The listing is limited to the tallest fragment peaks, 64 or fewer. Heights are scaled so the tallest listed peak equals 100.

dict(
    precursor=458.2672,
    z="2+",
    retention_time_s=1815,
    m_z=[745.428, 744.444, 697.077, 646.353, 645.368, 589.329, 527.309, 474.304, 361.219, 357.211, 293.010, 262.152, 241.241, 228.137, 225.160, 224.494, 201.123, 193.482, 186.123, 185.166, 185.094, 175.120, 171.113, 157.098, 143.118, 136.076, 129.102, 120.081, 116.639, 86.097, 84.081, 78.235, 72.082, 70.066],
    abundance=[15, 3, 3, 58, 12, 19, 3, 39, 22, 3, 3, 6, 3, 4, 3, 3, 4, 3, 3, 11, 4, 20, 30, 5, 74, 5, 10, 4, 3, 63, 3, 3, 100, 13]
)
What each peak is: 72.082 -> imm V; 143.118 -> a2+; 86.097 -> imm L/I; 646.353 -> y6+; 474.304 -> y4+; 171.113 -> b2+; 361.219 -> y3+; 175.120 -> y1+; 589.329 -> y5+; 745.428 -> y7+; 129.102 -> internal-VG-CO; 262.152 -> y2+; 157.098 -> internal-VG
Putative peptide: GLVGN(deam)IVSR - almost certain
Molecular formula: C39H70N12O13
Error: +1.4 ppm
Matched intensity: 83%
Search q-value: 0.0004
Source protein: Nucleoside diphosphate kinase (SMACR_04392, A0A8S8ZKY4)
Stretches of unproven order: G1-L2

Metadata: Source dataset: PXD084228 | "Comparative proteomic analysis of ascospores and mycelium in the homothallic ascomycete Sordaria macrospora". This one is from Sordaria macrospora. Conditions of this sample: genotype: wild type; medium: SWG medium. Proteins were proteolysed with trypsin. MS2 spectra: HCD, acquired on Q Exactive HF.